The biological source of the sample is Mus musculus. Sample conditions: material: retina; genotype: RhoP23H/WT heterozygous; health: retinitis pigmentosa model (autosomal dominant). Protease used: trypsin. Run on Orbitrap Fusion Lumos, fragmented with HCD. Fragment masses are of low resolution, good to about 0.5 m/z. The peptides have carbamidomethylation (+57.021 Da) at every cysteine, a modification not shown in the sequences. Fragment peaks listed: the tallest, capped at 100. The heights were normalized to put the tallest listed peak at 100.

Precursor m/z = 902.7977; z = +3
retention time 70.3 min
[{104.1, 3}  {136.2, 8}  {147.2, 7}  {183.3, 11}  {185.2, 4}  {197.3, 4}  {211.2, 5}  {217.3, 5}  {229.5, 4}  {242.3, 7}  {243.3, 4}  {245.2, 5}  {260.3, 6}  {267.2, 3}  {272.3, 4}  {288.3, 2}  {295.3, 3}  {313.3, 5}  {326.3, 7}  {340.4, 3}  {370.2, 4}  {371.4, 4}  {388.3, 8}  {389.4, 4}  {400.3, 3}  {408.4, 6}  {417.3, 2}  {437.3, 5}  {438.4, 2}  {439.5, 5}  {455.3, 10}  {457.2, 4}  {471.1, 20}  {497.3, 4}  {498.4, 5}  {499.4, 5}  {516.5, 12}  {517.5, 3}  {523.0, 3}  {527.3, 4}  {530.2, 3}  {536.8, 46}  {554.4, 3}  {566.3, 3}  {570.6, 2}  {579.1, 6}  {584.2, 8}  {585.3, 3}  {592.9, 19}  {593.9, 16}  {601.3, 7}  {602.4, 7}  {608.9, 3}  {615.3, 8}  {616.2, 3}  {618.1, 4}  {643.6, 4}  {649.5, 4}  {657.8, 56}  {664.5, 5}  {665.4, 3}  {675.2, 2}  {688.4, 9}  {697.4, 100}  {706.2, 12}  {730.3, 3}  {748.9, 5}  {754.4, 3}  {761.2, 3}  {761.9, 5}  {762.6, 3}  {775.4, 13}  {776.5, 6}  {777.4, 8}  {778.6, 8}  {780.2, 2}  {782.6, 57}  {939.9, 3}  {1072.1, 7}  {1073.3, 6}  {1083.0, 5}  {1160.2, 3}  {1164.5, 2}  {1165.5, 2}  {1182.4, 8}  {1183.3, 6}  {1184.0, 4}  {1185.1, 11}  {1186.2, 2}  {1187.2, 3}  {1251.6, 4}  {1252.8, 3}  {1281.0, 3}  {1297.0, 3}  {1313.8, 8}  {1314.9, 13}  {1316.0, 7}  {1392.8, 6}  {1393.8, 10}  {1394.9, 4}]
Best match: no peptide assigned
Neutral mass: 2705.371 Da